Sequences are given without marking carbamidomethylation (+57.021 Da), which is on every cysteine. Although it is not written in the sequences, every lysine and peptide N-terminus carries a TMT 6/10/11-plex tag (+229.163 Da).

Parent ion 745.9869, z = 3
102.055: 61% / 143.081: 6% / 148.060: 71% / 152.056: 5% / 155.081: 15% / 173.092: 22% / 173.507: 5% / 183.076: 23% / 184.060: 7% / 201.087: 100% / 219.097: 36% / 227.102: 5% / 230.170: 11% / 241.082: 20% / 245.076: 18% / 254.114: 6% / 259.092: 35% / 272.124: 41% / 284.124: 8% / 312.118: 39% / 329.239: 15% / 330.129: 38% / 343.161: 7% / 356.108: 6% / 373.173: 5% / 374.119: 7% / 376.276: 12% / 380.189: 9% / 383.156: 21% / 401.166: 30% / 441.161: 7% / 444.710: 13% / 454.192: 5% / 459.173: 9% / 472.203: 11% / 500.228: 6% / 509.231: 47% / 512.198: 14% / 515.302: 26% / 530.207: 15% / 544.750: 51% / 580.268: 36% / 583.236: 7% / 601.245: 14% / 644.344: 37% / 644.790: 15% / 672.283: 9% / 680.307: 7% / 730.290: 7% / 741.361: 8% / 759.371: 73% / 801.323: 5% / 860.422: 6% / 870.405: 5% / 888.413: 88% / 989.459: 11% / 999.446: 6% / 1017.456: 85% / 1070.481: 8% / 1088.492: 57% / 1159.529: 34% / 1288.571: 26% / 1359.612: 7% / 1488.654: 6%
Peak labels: {"148.060": "y1", "219.097": "y2", "329.239": "b1", "515.302": "b3", "644.344": "b4", "759.371": "b5", "888.413": "b6", "1017.456": "b7", "1088.492": "b8", "1159.529": "b9", "1288.571": "b10", "1359.612": "b11", "1488.654": "b12", "201.087": "y2-H2O", "330.129": "y3-H2O", "459.173": "y4-H2O", "530.207": "y5-H2O", "730.290": "y7-H2O", "741.361": "b5-H2O", "870.405": "b6-H2O", "999.446": "b7-H2O", "1070.481": "b8-H2O", "860.422": "a6", "989.459": "a7", "143.081": "internal-AA", "241.082": "internal-EE-H2O", "245.076": "internal-ED", "254.114": "internal-EAA-H2O", "259.092": "internal-EE", "272.124": "internal-EAA", "343.161": "internal-AAEA", "356.108": "internal-EED-H2O", "374.119": "internal-EED", "401.166": "internal-EEAA", "102.055": "imm. E", "230.170": "intact tag"}
Possible identities:
* VGEEDEEAAEAEAEAEEAE 0.99
Mods: only the fixed ones
Calculated monoisotopic mass: 2234.9389 Da
Explained intensity: 71%
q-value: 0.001
Source protein: Neurosecretory protein VGF (VGF, O15240)
Residues the ladder does not order: G2-E3, A13-E17

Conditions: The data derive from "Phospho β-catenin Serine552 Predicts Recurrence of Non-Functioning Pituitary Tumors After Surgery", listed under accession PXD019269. The sample analysed here came from Homo sapiens. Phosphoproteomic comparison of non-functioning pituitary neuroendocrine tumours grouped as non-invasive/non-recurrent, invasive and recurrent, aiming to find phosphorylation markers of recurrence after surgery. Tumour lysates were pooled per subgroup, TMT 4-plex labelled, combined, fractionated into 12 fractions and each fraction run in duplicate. Recorded for this sample: material: pituitary tumour tissue; clinical group: non-functioning pituitary tumour; extract: TiO2 phosphopeptide enrichment; tmt channels: non-invasive/non-recurrent (126), invasive (127, 129), recurrent (130); fraction: bRPLC fraction 7. Digestion was done with trypsin. Instrument = LTQ Orbitrap; fragmentation = HCD.